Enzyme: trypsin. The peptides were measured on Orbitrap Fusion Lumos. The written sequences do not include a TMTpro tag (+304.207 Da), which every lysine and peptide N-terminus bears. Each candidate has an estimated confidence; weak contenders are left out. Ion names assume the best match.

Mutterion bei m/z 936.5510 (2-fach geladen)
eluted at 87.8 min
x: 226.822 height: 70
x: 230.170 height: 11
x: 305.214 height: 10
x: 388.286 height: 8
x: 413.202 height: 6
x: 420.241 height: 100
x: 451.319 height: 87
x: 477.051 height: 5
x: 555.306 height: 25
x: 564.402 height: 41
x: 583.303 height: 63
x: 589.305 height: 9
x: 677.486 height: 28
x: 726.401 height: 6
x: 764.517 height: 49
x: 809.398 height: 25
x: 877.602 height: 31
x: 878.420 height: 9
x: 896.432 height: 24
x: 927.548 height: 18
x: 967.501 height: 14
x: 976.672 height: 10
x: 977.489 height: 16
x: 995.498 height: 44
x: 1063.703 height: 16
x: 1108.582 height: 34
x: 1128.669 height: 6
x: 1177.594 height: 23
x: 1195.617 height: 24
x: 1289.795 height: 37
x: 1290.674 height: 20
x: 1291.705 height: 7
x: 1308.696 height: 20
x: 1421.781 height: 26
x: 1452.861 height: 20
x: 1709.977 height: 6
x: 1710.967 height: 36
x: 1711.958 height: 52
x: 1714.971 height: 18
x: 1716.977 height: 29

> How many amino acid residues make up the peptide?
It contains 11 residues.

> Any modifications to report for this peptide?
No.

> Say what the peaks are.
y1 (451.319); y2 (564.402); y3 (677.486); y4 (764.517); y5 (877.602); y6 (976.672); y7 (1063.703); y9 (1289.795); y10 (1452.861); b1 (420.241); b2 (583.303); b4 (809.398); b5 (896.432); b6 (995.498); b7 (1108.582); b8 (1195.617); b9 (1308.696); b10 (1421.781); b5-H2O (878.420); b6-H2O (977.489); b8-H2O (1177.594); a2 (555.306); a6 (967.501); precursor-H2O²⁺ (927.548); PESV internal (413.202); whole tag (305.214)

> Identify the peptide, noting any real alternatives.
  DYPESVLSLIK, 99%

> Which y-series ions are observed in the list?
y1, y2, y3, y4, y5, y6, y7, y9 and y10.

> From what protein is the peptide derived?
Uncharacterized protein (Bd0991, Q6MP73), residues 63 to 73.

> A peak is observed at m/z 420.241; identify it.
You are looking at b1 at m/z 420.241, which corresponds to the first residue (D), charge 1+.